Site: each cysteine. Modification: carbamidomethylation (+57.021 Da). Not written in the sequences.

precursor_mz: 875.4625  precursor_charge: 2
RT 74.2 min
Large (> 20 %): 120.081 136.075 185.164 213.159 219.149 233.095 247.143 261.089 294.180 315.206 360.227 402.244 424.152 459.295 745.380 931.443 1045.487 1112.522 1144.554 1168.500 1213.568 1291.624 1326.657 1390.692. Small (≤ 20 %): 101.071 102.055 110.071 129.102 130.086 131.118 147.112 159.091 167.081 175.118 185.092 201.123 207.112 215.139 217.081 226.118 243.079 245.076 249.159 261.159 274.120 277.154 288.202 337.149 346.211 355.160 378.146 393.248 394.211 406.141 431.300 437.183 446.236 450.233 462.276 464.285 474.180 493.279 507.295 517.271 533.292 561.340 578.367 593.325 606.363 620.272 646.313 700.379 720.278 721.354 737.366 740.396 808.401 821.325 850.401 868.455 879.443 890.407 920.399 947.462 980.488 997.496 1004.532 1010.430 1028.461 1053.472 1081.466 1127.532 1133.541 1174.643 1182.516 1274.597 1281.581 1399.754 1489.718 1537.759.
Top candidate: VLFVFVNGEVEDNLR - 0.99
Modified residues: none
Theoretical neutral mass: 1748.9097 Da
Matched intensity: 51%
Cleavages seen: 12 of 14
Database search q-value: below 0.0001
Protein: Protein disulfide-isomerase (LOC116295368, A0A6P8I2E5)
Protein positions: 282-296
Measured neutral mass: 1748.910 Da
Ions assigned: 175.118 is y1 | 288.202 is y2 | 402.244 is y3 | 517.271 is y4 | 646.313 is y5 | 745.380 is y6 | 931.443 is y8 | 1045.487 is y9 | 1144.554 is y10 | 1291.624 is y11 | 1390.692 is y12 | 1537.759 is y13 | 213.159 is b2 | 360.227 is b3 | 459.295 is b4 | 606.363 is b5 | 1028.461 is y9-NH3 | 1127.532 is y10-NH3 | 1274.597 is y11-NH3 | 185.164 is a2 | 431.300 is a4 | 578.367 is a5 | 217.081 is internal ED-CO | 219.149 is internal FV-CO | 245.076 is internal ED | 247.143 is internal FV | 261.159 is internal LF | 346.211 is internal VFV | 394.211 is internal FVF | 493.279 is internal FVFV | 507.295 is internal LFVF | 102.055 is imm(E) | 120.081 is imm(F)

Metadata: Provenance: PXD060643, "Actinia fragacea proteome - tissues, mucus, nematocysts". The biological material was derived from Actinia fragacea. The sample: material: nematocysts; extract: SDT buffer protein extract, trypsin digest. Proteolytic enzyme: trypsin. For these measurements the instrument was Q Exactive HF.